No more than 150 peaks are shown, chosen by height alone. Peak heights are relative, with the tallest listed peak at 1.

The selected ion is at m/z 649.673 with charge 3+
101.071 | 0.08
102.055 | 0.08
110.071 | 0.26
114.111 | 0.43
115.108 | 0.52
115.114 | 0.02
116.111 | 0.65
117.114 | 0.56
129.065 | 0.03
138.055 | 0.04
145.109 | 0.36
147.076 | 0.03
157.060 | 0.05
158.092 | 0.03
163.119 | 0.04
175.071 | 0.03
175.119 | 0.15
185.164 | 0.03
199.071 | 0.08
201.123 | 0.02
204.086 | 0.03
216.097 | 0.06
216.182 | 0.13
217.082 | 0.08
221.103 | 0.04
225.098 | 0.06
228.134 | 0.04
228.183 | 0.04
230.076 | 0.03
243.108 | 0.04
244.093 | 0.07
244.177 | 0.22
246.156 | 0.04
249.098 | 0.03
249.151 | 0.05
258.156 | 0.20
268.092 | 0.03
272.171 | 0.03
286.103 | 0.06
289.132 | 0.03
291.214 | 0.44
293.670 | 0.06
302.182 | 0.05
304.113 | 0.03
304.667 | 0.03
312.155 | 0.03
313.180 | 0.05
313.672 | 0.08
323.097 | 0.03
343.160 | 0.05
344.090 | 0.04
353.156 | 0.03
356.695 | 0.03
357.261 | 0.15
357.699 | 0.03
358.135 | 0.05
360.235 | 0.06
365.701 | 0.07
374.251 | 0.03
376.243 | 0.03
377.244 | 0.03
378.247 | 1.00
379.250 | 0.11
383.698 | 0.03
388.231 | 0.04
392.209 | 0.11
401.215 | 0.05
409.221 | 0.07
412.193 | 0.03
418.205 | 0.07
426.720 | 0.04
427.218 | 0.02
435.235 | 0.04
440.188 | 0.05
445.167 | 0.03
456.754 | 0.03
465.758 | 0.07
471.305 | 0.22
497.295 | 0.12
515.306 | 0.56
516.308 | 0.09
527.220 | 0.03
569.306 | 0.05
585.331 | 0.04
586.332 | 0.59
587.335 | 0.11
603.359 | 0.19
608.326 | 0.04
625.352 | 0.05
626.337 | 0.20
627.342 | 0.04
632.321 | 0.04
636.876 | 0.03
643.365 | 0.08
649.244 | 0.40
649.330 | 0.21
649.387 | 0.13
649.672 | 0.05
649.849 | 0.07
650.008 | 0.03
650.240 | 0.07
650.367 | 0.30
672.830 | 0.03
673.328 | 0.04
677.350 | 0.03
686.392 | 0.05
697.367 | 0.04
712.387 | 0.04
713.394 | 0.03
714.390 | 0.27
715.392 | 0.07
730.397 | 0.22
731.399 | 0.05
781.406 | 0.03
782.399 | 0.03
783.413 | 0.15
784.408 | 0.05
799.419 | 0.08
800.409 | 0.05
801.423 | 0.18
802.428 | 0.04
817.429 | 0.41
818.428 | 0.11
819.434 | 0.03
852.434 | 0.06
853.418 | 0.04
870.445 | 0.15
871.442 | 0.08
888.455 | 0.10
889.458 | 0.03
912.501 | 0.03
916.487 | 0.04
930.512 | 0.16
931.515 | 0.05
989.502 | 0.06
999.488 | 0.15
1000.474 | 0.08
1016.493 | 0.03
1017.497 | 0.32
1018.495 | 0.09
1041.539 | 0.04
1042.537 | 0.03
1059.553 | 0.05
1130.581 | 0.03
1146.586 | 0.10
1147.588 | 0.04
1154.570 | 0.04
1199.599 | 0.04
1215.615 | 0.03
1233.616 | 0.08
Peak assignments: 291.214 y1, 378.247 y2, 515.306 y3, 258.156 y3++, 643.365 y4, 730.397 y5, 365.701 y5++, 817.429 y6, 409.221 y6++, 930.512 y7, 465.758 y7++, 1059.553 y8, 1146.586 y9, 1233.616 y10, 244.177 b1, 357.261 b2, 471.305 b3, 586.332 b4, 714.390 b5, 801.423 b6, 888.455 b7, 1017.497 b8, 1130.581 b9, 360.235 y2-H2O, 497.295 y3-H2O, 249.151 y3-H2O++, 625.352 y4-H2O, 626.337 y4-NH3, 313.180 y4-H2O++, 313.672 y4-NH3++, 712.387 y5-H2O, 356.695 y5-H2O++, 799.419 y6-H2O, 800.409 y6-NH3, 912.501 y7-H2O, 456.754 y7-H2O++, 1041.539 y8-H2O, 1215.615 y10-H2O, 672.830 y11-NH3++, 569.306 b4-NH3, 697.367 b5-NH3, 783.413 b6-H2O, 870.445 b7-H2O, 999.488 b8-H2O, 1000.474 b8-NH3, 1199.599 b10-H2O, 216.182 a1, 686.392 a5, 989.502 a8, 649.672 p+++, 147.076 internal SS-CO, 157.060 internal SS-H2O, 175.071 internal SS, 199.071 internal SE-H2O, 201.123 internal LS, 216.097 internal QS, 217.082 internal SE, 225.098 internal HS, 228.134 internal LN, 230.076 internal ND, 244.093 internal DQ, 286.103 internal SSE-H2O, 304.113 internal SSE, 343.160 internal LND, 353.156 internal SQH, 358.135 internal NDQ, 440.188 internal SSQH, 445.167 internal NDQS, 101.071 imm(Q), 102.055 imm(E), 110.071 imm(H), 145.109 intact tag, 114.111 tag reporter, 115.108 tag reporter, 115.114 tag reporter, 116.111 tag reporter, 117.114 tag reporter, 379.250 y2 iso1, 516.308 y3 iso1, 587.335 b4 iso1, 627.342 y4-NH3 iso1, 650.008 p+++ iso1, 673.328 y11-NH3++ iso1, 713.394 y5-H2O iso1, 715.392 b5 iso1, 731.399 y5 iso1, 802.428 b6 iso1, 818.428 y6 iso1, 819.434 y6 iso2, 871.442 b7-H2O iso1, 889.458 b7 iso1, 931.515 y7 iso1, 1018.495 b8 iso1, 1042.537 y8-H2O iso1, 1147.588 y9 iso1
Likeliest peptide: (itraq4)-VLNDQSSELSSQHSK(itraq4)
Estimated confidence: very strong, 99%
Elemental formula: C75[13C]6H135N23[15N]2O30
Calculated monoisotopic mass: 1945.9949 Da
Protein: Protein SPATA31F3 (Spata31f3, Q80YD3)
Position in protein: 192-206
Measured neutral mass: 1945.997 Da

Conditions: The sample originates from Mus musculus. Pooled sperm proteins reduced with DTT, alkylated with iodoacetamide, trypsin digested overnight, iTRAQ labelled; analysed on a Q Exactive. The sample: material: sperm; itraq mix: Cmtm4 knockout and wild type. Enzymatic digestion was performed using trypsin. Instrument = Q Exactive.